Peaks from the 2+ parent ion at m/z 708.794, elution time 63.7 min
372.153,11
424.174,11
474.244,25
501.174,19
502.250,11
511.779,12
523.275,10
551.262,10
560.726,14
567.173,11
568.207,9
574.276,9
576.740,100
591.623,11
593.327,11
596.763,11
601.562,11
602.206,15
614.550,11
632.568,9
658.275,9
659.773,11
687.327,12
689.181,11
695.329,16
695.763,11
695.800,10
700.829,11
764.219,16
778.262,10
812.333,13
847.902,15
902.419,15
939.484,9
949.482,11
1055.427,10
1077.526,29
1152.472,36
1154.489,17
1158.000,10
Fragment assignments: 501.174 internal PNEC[Carbamidomethyl], 551.262 y4, 576.740 y9²⁺, 658.275 y10²⁺, 812.333 y6, 1055.427 y8, 1152.472 y9
Suggested sequence: TYPNEC[Carbamidomethyl]TLC[Carbamidomethyl]MK, probability 0.99
Mods: carbamidomethylation on C6 and carbamidomethylation on C9
Elemental formula: C58H93N15O20S3
Theoretical neutral mass: 1415.5883 Da
Explained intensity: 32%
Backbone bonds with an ion: 5 of 10
Neutral mass: 1415.573 Da
Cleavage: one end was not made by the enzyme

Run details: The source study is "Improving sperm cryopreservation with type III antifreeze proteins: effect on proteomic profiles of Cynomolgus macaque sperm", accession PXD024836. Conditions of this sample: organism: Macaca fascicularis; material: sperm. The proteins had been digested by trypsin. The instrument was timsTOF Pro.